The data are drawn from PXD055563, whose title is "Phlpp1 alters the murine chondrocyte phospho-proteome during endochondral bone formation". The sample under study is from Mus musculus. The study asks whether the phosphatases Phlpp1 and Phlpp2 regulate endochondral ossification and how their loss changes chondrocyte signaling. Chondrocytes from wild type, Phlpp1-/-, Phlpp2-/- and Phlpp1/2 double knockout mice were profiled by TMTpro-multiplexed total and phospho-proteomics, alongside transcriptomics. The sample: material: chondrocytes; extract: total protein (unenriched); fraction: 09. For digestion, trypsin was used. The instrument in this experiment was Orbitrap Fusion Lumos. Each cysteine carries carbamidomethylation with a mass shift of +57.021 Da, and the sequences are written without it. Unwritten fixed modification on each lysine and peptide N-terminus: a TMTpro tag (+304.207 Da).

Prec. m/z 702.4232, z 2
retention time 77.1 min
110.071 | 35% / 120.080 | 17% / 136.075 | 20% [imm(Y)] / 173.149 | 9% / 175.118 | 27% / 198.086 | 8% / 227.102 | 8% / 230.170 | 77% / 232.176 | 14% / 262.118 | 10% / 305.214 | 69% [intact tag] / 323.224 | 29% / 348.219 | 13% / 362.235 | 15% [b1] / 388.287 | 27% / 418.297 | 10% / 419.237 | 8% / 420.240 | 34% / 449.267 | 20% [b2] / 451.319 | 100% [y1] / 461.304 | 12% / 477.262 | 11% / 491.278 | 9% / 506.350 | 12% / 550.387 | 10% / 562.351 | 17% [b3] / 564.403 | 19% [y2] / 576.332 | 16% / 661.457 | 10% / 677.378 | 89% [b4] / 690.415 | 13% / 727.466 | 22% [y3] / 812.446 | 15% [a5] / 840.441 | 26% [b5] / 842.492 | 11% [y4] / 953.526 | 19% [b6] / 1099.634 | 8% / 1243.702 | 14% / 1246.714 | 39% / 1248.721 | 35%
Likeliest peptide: GSLDYLK
Estimated confidence: very strong, 99%
Next best: none
PTMs: only the fixed ones
Molecular formula: C52[13C]14H108N10[15N]4O18
Calculated monoisotopic mass: 1402.8317 Da
Precursor mass error: +0.1 ppm
Bond coverage: 6 of 6
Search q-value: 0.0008
Measured neutral mass: 1402.832 Da
Residues whose order the peaks leave open: none